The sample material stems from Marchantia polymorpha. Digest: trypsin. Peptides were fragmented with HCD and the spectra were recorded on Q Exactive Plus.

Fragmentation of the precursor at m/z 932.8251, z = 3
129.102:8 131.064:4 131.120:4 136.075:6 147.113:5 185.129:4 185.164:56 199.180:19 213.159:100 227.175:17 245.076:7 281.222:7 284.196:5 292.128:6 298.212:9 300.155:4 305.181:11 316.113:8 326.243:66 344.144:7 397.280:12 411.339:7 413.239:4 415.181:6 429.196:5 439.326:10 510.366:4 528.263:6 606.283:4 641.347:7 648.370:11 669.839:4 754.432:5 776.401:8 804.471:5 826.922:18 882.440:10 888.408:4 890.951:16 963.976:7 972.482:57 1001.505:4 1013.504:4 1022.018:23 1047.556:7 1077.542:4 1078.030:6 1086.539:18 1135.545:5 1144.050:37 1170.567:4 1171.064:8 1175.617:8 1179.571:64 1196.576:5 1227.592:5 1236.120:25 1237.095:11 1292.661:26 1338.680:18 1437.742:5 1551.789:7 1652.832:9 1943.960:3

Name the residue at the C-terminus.
The residue is lysine (K).

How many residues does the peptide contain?
Number of residues: 24.

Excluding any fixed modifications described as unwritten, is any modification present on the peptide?
No, none.

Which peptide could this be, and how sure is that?
LVLLADEVYQTNVYQDQRPFVSAK
Est. probability: 99%

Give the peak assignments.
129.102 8 y1-18
131.064 4 n/a
131.120 4 n/a
136.075 6 Y immonium
147.113 5 y1
185.129 4 internal-LA
185.164 56 a2
199.180 19 internal-LL-28
213.159 100 b2
227.175 17 internal-LL
245.076 7 internal-DE
281.222 7 n/a
284.196 5 n/a
292.128 6 internal-YQ
298.212 9 internal-LLA
300.155 4 internal-LAD
305.181 11 y3
316.113 8 internal-ADE
326.243 66 b3
344.144 7 internal-DEV
397.280 12 internal-VLLA
411.339 7 n/a
413.239 4 internal-LLAD
415.181 6 internal-ADEV
429.196 5 internal-LADE
439.326 10 b4
510.366 4 b5
528.263 6 n/a
606.283 4 n/a
641.347 7 n/a
648.370 11 y6
669.839 4 y11^2+
754.432 5 b7
776.401 8 y13^2+
804.471 5 y7
826.922 18 y14^2+
882.440 10 y15-17^2+
888.408 4 n/a
890.951 16 y15^2+
963.976 7 y16-17^2+
972.482 57 y16^2+
1001.505 4 n/a
1013.504 4 y17-17^2+
1022.018 23 y17^2+
1047.556 7 y9
1077.542 4 y18-18^2+
1078.030 6 y18-17^2+
1086.539 18 y18^2+
1135.545 5 y19-17^2+
1144.050 37 y19^2+
1170.567 4 y20-18^2+
1171.064 8 y20-17^2+
1175.617 8 y10
1179.571 64 y20^2+
1196.576 5 n/a
1227.592 5 y21-17^2+
1236.120 25 y21^2+
1237.095 11 n/a
1292.661 26 y22^2+
1338.680 18 y11
1437.742 5 y12
1551.789 7 y13
1652.832 9 y14
1943.960 3 y16

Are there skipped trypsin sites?
The peptide contains none.

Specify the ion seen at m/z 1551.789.
The ion observed at m/z 1551.789 is y13. It represents the last 13 residues (NVYQDQRPFVSAK), charge 1+.